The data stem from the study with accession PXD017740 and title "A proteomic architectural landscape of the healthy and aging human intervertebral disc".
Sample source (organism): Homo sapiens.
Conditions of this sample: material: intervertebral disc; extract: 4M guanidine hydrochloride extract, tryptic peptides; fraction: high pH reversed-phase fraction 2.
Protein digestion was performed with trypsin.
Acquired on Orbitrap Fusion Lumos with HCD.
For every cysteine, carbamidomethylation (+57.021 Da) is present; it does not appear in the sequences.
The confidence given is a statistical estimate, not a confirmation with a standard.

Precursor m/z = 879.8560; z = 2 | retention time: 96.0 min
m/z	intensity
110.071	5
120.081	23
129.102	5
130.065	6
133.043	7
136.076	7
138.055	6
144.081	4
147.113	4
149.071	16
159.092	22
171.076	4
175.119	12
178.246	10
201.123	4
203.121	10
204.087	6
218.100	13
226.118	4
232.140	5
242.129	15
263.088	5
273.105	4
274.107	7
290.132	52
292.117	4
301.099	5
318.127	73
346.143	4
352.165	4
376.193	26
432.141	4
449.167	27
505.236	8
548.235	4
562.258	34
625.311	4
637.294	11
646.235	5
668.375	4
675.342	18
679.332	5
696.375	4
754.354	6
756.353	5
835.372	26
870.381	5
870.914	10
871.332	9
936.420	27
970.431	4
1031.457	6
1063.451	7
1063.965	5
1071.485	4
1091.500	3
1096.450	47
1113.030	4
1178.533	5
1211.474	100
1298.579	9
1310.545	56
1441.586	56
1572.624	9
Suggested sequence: WMMVDCTCLGEGSGR, 0.99
Modified residues: only the fixed ones
Chemical formula: C70H111N21O24S4
Calculated monoisotopic mass: 1757.6994 Da
Mass error: -1.1 ppm
Intensity explained: 68%
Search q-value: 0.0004
Protein: Fibronectin (FN1, P02751)
Protein positions: 208-222
Neutral mass: 1757.697 Da
Specificity: one end was not made by the enzyme
Residues whose order the peaks leave open: G12-S13
What each peak is:
y11: 1211.47
b2: 318.13
y13: 1441.59
y12: 1310.55
a2: 290.13
y10: 1096.45
y6: 562.26
b3: 449.17
y9: 936.42
y4: 376.19
y8: 835.37
Imm-W: 159.09
y7: 675.34
y1: 175.12
y14: 1572.62
y5: 505.24
Imm-C(cam): 133.04
y2: 232.14
int. MM: 263.09
b4: 548.24
int. MVD: 346.14